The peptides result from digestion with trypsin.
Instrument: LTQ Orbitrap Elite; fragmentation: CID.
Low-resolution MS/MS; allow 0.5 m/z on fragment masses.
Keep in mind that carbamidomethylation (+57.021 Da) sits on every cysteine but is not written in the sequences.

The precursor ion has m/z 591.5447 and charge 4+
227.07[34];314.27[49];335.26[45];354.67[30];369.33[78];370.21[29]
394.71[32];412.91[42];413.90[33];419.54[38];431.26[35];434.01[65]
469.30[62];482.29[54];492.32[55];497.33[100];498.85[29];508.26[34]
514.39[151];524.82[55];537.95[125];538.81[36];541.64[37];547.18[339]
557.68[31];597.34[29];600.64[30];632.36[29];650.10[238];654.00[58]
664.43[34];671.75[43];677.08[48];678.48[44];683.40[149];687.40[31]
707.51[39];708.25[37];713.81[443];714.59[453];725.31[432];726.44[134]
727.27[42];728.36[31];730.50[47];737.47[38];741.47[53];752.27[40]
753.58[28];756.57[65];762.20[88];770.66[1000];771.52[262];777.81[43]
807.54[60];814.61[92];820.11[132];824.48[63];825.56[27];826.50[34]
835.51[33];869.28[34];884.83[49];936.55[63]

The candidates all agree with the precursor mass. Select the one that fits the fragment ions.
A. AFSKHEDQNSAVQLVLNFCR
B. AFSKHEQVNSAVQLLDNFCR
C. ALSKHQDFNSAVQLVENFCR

Final answer: C, ALSKHQDFNSAVQLVENFCR.

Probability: 0.99
Identified fragments: y2 335.26 | y3 482.29 | b14(3+) 514.39 | b15(3+) 547.18 | b12(2+) 650.10 | b13(2+) 713.81 | y5 725.31 | y5 M+1 726.44 | b7-H2O or b14-NH3(2+) 762.20 | b14(2+) 770.66 | b15(2+) 820.11 | y6 824.48 | y6 M+1 825.56